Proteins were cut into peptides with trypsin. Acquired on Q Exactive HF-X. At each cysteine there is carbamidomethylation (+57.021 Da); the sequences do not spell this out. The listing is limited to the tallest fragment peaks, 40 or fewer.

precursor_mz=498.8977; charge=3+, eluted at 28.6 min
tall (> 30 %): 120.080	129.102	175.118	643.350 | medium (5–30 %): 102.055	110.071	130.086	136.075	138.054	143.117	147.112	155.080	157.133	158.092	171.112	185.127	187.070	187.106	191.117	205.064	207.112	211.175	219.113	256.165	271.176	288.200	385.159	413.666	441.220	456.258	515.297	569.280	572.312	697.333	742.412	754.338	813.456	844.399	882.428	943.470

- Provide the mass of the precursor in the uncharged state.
  1493.671 Da; that is (m/z − 1.00728) times 3.

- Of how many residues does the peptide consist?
  The peptide is 12 residues long.

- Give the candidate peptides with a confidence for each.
  FAM(ox)GEVFQQHER
Conf.: 0.99

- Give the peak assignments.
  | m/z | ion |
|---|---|
| 175.118 | y1 |
| 441.220 | y3 |
| 569.280 | y4 |
| 697.333 | y5 |
| 844.399 | y6 |
| 943.470 | y7 |
| 219.113 | b2 |
| 158.092 | y1-NH3 |
| 191.117 | a2 |
| 187.070 | GE internal |
| 205.064 | M(ox)G internal |
| 102.055 | immonium E |
| 110.071 | immonium H |
| 120.080 | immonium F |

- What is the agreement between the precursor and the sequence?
  Error -0.6 ppm vs. calculated m/z 498.8980.

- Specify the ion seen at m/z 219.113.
  The peak at m/z 219.113 is the ion b2, which here means the first 2 residues (FA), charge 1+.